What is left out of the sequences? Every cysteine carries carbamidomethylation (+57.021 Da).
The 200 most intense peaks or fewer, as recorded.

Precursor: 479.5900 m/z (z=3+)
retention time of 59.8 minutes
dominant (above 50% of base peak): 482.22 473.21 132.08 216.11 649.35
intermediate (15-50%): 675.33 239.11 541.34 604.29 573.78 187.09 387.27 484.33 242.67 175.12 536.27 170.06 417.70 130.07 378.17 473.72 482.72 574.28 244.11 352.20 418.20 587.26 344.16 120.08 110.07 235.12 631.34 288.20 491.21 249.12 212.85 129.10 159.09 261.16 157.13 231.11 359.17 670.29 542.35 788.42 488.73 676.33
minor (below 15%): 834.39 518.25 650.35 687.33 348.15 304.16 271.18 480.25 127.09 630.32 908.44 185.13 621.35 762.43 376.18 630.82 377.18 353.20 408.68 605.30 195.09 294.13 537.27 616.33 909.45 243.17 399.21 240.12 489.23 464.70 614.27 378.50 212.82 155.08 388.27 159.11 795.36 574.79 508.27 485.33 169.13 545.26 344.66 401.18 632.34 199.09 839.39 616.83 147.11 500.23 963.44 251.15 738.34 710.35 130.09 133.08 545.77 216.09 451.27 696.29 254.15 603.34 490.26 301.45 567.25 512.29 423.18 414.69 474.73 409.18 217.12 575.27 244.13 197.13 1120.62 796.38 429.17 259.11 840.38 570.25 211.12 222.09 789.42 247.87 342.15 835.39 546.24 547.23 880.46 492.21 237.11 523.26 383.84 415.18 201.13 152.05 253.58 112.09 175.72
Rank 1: HPMGLIIALDDNK (confident)
Calculated mass: 1435.7493 Da | Precursor error: -0.8 ppm | Intensity explained: 22% | Backbone bonds with an ion: 10 of 12 | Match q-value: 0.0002 | Observed mass: 1435.748 Da | Stretches of unproven order: H1-P2, M3-G4
What each peak is: 110.07 -> H immonium | 129.10 -> y1-H2O | 130.09 -> y1-NH3 | 147.11 -> y1 | 235.12 -> b2 | 237.11 -> y4-H2O²⁺ | 244.13 -> y2-NH3 | 261.16 -> y2 | 294.13 -> y5-NH3²⁺ | 348.15 -> b3-H2O | 376.18 -> y3 | 399.21 -> internal-PMGL | 423.18 -> b4 | 491.21 -> y4 | 492.21 -> y4 iso1 | 508.27 -> a5 | 512.29 -> internal-PMGLI | 518.25 -> b5-H2O | 536.27 -> b5 | 537.27 -> b5 iso1 | 604.29 -> y5 | 605.30 -> y5 iso1 | 621.35 -> a6 | 631.34 -> b6-H2O | 632.34 -> b6-H2O iso1 | 649.35 -> b6 | 650.35 -> b6 iso1 | 675.33 -> y6 | 676.33 -> y6 iso1 | 762.43 -> b7 | 788.42 -> y7 | 789.42 -> y7 iso1
Probable second peptide in the scan: THIVGSDEHLGILGPVIR, 4+, precursor 479.02. Ions: 175.12 -> y1 | 239.11 -> b2 | 288.20 -> y2 | 352.20 -> b3 | 387.27 -> y3 | 451.27 -> b4 | 484.33 -> y4 | 541.34 -> y5 | 710.35 -> b7 | 839.39 -> b8

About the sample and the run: organism=Danio rerio. Conditions of this sample: material: gastrointestinal tract. Digestion was done with trypsin. Peptides were fragmented with HCD and the spectra were recorded on Q Exactive HF.